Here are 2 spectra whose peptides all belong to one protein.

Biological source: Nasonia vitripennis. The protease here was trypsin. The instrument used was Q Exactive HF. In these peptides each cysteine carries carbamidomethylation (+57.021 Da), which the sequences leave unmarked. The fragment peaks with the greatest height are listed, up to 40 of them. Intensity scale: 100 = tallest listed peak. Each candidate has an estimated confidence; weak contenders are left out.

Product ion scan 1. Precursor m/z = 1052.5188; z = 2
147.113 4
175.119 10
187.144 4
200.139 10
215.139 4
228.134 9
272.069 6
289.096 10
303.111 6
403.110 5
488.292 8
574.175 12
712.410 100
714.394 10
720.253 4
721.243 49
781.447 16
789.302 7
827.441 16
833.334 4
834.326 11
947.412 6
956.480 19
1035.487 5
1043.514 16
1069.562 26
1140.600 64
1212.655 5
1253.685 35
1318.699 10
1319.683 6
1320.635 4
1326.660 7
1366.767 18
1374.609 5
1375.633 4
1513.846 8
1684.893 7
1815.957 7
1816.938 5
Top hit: QCMGNFLIALEDPNLNVR (confidence 99%)
What each peak is: 175.119: y1 | 200.139: NL-CO internal | 228.134: NL internal | 272.069: b2-NH3 | 289.096: b2 | 303.111: MGN internal | 403.110: b3-NH3 | 574.175: b5-NH3 | 712.410: y6 | 720.253: b6-H2O | 721.243: b6-NH3 | 827.441: y7 | 834.326: b7-NH3 | 947.412: b8-NH3 | 956.480: y8 | 1043.514: precursor-H2O++ | 1069.562: y9 | 1140.600: y10 | 1253.685: y11 | 1366.767: y12 | 1374.609: b12-H2O | 1513.846: y13 | 1684.893: y15 | 1815.957: y16

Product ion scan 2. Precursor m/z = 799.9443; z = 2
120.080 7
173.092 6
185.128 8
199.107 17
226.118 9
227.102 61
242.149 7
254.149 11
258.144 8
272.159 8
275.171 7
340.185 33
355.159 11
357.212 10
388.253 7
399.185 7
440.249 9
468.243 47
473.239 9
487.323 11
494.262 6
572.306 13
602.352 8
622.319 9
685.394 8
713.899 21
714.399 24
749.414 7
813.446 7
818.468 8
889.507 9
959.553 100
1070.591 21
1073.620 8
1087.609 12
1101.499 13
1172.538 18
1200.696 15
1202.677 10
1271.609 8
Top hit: ATPELQPLFDVIQK (confidence 99%)
What each peak is: 120.080: immonium F | 173.092: b2 | 199.107: TP internal | 226.118: QP internal | 227.102: PE internal | 242.149: a3 | 258.144: y2-NH3 | 275.171: y2 | 340.185: PEL internal | 388.253: y3 | 399.185: b4 | 468.243: PELQ internal | 473.239: PLFD internal | 487.323: y4 | 494.262: b5-H2O | 572.306: PLFDV internal | 602.352: y5 | 622.319: b6-H2O | 685.394: PLFDVI internal | 713.899: y12++ | 714.399: y12++ 13C | 749.414: y6 | 959.553: y8 | 1070.591: y9-NH3 | 1087.609: y9 | 1200.696: y10

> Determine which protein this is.
TATA-binding protein interacting (TIP20) domain-containing protein (A0A7M7G789).

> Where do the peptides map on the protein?
QCMGNFLIALEDPNLNVR (1009-1026), ATPELQPLFDVIQK (1207-1220).

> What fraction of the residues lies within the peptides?
Coverage by residue: 32 of 1236 (3%).